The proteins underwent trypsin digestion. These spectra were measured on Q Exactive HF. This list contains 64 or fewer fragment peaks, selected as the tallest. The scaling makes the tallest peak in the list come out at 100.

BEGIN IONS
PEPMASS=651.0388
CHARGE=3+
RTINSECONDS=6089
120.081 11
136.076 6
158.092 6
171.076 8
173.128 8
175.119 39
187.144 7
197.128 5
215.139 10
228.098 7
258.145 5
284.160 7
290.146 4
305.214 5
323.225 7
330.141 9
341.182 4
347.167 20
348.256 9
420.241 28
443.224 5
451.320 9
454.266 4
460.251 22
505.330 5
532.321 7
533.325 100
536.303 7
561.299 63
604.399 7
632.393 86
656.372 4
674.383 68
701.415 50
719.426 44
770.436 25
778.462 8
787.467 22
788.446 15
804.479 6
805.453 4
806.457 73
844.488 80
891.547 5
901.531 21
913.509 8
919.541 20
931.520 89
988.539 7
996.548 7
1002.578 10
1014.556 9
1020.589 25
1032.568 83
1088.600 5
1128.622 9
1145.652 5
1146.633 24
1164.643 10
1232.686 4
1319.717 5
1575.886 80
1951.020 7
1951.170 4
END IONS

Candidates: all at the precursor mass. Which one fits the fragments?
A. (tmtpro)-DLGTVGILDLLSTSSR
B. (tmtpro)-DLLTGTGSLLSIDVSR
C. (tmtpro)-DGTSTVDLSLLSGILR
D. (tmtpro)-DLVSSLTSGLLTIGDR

D
For the b and y ions, the match counts are 3 for A, 4 for B, 2 for C and 21 for D.

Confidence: near certain, 99%
Fragment annotation: 158.09 y_1-NH3, 175.12 y_1, 187.14 int. LT-CO, 197.13 int. LT-H2O, 215.14 int. LT, 258.15 int. SGL, 290.15 y_2, 305.21 tag ion, 330.14 y_3-NH3, 347.17 y_3, 420.24 b_1, 443.22 y_4-NH3, 460.25 y_4, 505.33 a_2, 533.33 b_2, 561.30 y_5, 604.40 a_3, 632.39 b_3, 656.37 y_6-H2O, 674.38 y_6, 701.42 b_4-H2O, 719.43 b_4, 770.44 y_7-NH3, 778.46 a_5, 787.47 y_7, 788.45 b_5-H2O, 806.46 b_5, 844.49 y_8, 891.55 a_6, 901.53 b_6-H2O, 913.51 y_9-H2O, 919.54 b_6, 931.52 y_9, 1002.58 b_7-H2O, 1014.56 y_10-H2O, 1020.59 b_7, 1032.57 y_10, 1128.62 y_11-NH3, 1145.65 y_11, 1146.63 b_9-H2O, 1164.64 b_9, 1232.69 y_12, 1319.72 y_13